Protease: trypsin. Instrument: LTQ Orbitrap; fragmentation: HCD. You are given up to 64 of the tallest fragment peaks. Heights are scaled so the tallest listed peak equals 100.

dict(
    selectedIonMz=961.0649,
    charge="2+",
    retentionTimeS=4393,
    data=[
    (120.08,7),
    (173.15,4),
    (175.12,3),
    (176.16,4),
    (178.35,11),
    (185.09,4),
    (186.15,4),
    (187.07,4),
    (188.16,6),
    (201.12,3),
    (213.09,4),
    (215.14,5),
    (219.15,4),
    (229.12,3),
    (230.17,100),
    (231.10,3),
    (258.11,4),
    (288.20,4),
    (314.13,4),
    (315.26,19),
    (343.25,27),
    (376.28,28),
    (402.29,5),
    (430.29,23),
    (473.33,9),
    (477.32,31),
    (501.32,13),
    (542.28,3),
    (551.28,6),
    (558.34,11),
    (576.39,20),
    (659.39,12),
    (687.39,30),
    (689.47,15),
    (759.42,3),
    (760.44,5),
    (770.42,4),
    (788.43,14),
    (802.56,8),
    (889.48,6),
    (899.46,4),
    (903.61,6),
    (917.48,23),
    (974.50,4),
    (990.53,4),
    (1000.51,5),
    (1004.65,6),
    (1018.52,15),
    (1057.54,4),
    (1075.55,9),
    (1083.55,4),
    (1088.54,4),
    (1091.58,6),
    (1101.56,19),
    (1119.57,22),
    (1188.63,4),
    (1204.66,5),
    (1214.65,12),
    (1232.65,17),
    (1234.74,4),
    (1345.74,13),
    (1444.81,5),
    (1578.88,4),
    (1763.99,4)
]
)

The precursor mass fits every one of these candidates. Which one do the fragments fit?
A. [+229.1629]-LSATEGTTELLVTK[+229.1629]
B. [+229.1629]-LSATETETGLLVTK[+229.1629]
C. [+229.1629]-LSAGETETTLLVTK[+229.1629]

C
The counts of b and y ions that match are 16 for A, 13 for B and 21 for C.

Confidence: 0.99
Peak annotations: y1 = 376.28, y2 = 477.32, y3 = 576.39, y4 = 689.47, y5 = 802.56, y6 = 903.61, y7 = 1004.65, y9 = 1234.74, y13 = 1578.88, b1 = 343.25, b2 = 430.29, b3 = 501.32, b4 = 558.34, b5 = 687.39, b6 = 788.43, b7 = 917.48, b8 = 1018.52, b9 = 1119.57, b10 = 1232.65, b11 = 1345.74, b12 = 1444.81, b6-H2O = 770.42, b7-H2O = 899.46, b8-H2O = 1000.51, b9-H2O = 1101.56, b10-H2O = 1214.65, a1 = 315.26, a2 = 402.29, a3 = 473.33, a5 = 659.39, a6 = 760.44, a7 = 889.48, a8 = 990.53, a9 = 1091.58, a10 = 1204.66, internal-GE = 187.07, internal-VT = 201.12, internal-ET-H2O = 213.09, internal-TL = 215.14, internal-ET = 231.10, internal-AGE = 258.11, whole tag = 230.17